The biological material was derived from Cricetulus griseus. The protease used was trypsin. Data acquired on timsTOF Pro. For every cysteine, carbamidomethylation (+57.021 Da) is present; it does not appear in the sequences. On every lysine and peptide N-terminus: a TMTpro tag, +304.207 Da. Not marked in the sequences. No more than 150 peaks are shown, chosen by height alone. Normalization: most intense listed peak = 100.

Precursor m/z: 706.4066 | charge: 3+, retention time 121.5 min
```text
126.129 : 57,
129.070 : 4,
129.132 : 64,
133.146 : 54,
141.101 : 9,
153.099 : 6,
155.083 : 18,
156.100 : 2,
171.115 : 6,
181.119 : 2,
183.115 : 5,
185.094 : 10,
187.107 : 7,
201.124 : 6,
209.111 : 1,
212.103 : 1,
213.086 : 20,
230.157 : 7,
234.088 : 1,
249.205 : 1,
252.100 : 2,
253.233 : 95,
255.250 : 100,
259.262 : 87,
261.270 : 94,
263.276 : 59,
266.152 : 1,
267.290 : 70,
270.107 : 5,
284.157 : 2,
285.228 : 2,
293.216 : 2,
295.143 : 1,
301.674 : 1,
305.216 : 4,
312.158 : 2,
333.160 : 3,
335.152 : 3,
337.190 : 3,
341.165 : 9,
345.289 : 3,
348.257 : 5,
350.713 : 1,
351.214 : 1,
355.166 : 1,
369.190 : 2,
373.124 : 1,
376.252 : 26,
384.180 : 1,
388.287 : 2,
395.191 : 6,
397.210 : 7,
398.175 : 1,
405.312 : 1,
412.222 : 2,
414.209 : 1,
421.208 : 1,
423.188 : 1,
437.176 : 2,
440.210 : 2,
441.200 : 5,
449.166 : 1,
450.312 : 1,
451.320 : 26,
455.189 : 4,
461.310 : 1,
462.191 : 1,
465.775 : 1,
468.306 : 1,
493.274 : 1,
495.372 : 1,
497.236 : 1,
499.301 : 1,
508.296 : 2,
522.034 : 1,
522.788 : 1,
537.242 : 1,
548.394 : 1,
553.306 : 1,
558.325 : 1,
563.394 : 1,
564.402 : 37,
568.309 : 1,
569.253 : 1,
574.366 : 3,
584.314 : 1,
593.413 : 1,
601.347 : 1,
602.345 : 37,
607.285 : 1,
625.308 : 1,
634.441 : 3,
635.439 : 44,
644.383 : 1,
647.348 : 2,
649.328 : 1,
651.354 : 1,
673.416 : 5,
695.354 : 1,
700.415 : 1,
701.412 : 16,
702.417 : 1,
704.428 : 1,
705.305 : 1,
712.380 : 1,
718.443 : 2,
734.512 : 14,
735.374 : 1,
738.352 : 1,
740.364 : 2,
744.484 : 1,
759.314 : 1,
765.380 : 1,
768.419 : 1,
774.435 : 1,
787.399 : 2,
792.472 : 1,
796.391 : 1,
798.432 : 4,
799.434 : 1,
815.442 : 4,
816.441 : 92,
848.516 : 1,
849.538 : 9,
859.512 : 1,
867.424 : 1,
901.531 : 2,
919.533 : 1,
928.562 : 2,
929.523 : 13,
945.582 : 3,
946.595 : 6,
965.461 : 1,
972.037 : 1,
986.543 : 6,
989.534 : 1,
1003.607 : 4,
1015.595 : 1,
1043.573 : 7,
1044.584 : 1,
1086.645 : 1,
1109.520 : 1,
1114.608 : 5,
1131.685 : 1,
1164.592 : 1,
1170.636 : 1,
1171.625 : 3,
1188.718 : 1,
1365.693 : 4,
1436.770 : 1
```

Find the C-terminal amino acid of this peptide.
Residue: lysine (K).

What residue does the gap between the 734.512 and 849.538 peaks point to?
Subtraction gives 115.026, which matches the residue mass of aspartate (D) (115.027).

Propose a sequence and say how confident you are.
APEVDIGGAGPDVALK
Reliability: firm

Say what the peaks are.
b5	816.441
reporter	129.132
reporter	126.129
reporter	133.146
y3	635.439
b3	602.345
y2	564.402
y1	451.320
b1	376.252
b4	701.412
y4	734.512
b6	929.523
y5	849.538
b8	1043.573
y6	946.595
b7	986.543
b9	1114.608
internal GPD	270.107
a1	348.257
internal PEVD	441.200
a4	673.416
y7	1003.607
b5-H2O	798.432
b12-H2O	1365.693
whole tag	305.216
b10	1171.625
y6-H2O	928.562
a6	901.531
b8 isotope	1044.584
b4 isotope	702.417
b5-H2O isotope	799.434

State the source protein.
Neuroblast differentiation-associated protein AHNAK isoform X20 (Ahnak, A0A9J7GVT0), residues 4737 to 4752 (other genes whose proteins hold it: 1).